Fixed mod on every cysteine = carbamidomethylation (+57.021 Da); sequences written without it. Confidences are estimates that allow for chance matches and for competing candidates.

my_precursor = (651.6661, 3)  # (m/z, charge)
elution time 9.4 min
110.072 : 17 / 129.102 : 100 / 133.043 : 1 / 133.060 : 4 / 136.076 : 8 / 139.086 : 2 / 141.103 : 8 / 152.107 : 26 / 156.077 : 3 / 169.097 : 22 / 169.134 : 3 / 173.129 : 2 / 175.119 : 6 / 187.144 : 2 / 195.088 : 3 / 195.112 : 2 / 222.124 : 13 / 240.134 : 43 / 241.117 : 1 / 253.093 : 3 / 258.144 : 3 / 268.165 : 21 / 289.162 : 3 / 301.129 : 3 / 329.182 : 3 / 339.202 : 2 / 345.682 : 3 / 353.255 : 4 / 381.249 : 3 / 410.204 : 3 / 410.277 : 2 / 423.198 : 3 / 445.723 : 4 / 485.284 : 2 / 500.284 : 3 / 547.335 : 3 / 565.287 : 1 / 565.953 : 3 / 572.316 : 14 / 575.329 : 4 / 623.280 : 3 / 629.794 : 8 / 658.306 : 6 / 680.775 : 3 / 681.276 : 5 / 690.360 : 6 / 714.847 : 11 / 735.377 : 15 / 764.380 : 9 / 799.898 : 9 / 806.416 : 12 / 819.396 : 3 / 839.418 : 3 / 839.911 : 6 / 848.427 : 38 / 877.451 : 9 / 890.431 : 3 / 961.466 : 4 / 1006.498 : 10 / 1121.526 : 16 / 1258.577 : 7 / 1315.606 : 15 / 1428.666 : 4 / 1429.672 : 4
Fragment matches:
175.119 → y1 +R
289.162 → y2 +N
485.284 → y3 +K(cr)
572.316 → y4 +S
735.377 → y5 +Y
806.416 → y6 +A
877.451 → y7 +A
1006.498 → y8 +E
1121.526 → y9 +D
1258.577 → y10 +H
629.794 → y10^2
1315.606 → y11 +G
658.306 → y11^2
714.847 → y12^2 +L
764.380 → y13^2 +V
799.898 → y14^2 +A
848.427 → y15^2 +P
565.953 → y15^3
258.144 → b2 +EK
839.418 → y15-18^2
839.911 → y15-17^2
240.134 → b2-18
241.117 → b2-17
169.097 → b3-18^2
339.202 → b7-18^2
565.287 → b11-18^2
195.088 → int. GH
253.093 → int. HD
268.165 → int. PAV
381.249 → int. PAVL
423.198 → int. LGHD
575.329 → int. PAVLGH
110.072 → imm(H)
136.076 → imm(Y)
Match: EKPAVLGHDEAAYSK(cr)NR
Probability correct: 0.99
Modified residues: crotonylation on K15
Monoisotopic mass: 1951.9752 Da
Error: +0.7 ppm
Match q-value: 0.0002
Taxon: Escherichia coli

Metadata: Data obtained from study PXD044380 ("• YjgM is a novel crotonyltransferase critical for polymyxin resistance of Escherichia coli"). The sample was sourced from Escherichia coli. The sample: material: whole-cell protein; genotype: wild type; extract: crotonyl-lysine peptide enrichment. Proteins were digested with trypsin. The instrument in this experiment was Q Exactive; ions were fragmented by HCD.